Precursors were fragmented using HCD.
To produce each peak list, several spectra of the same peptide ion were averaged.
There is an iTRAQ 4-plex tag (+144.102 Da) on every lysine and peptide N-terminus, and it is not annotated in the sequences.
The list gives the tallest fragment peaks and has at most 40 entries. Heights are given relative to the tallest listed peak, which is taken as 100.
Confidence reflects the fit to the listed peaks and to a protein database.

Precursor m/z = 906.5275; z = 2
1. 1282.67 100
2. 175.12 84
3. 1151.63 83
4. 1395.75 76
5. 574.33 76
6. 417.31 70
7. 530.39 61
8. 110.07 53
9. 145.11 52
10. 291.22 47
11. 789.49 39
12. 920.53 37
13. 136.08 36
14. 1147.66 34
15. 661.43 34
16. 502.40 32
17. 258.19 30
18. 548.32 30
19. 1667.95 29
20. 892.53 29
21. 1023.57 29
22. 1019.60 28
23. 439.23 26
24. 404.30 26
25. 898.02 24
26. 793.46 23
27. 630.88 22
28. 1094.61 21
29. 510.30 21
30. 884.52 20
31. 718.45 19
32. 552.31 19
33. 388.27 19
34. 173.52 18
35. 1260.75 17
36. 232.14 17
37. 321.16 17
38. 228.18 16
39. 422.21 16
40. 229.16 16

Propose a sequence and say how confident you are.
KIMGAMVQIITYR
ID confidence: 99%

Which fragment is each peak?
| m/z | ion |
|---|---|
| 136.08 | immonium Y |
| 145.11 | whole tag |
| 175.12 | y1 |
| 321.16 | y2-NH3 |
| 417.31 | b1 |
| 422.21 | y3-NH3 |
| 439.23 | y3 |
| 502.40 | a2 |
| 510.30 | b7++ |
| 530.39 | b2 |
| 552.31 | y4 |
| 574.33 | b8++ |
| 630.88 | b9++ |
| 661.43 | b3 |
| 718.45 | b4 |
| 789.49 | b5 |
| 793.46 | y6 |
| 892.53 | y7 |
| 898.02 | prec-NH3++ |
| 920.53 | b6 |
| 1019.60 | b7 |
| 1023.57 | y8 |
| 1094.61 | y9 |
| 1147.66 | b8 |
| 1151.63 | y10 |
| 1260.75 | b9 |
| 1282.67 | y11 |
| 1395.75 | y12 |

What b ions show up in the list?
b1, b2, b3, b4, b5, b6, b7, b8 and b9.

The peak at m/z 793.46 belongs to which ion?
m/z 793.46 = y6; the last 6 residues (QIITYR), charge 1+.

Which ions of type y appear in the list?
y1, y3, y4, y6, y7, y8, y9, y10, y11 and y12.